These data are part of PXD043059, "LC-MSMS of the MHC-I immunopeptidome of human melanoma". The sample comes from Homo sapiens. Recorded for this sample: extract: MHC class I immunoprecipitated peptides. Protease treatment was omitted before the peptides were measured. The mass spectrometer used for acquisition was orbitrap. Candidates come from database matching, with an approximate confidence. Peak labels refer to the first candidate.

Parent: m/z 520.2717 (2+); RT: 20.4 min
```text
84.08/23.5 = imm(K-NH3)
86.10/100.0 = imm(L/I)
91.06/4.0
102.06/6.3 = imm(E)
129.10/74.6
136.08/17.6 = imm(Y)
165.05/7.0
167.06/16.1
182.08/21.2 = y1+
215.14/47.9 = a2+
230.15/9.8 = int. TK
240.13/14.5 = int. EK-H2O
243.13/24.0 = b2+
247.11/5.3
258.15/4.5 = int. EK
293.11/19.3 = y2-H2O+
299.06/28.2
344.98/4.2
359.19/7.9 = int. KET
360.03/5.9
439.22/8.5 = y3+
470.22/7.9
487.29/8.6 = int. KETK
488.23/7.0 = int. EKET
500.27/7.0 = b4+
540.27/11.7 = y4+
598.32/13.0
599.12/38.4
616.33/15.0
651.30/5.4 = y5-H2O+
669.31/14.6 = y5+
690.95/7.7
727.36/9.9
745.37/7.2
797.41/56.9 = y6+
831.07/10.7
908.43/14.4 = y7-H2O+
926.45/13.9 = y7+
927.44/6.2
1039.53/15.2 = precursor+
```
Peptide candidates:
- IEKETKEY | firm
PTMs: none
Molecular formula: C46H74N10O17
Error: +5.3 ppm
Intensity explained: 64%
Bond coverage: 6 of 7
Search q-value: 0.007
From protein: Lanosterol 14-alpha demethylase (CYP51A1, Q16850)
Location: 181-188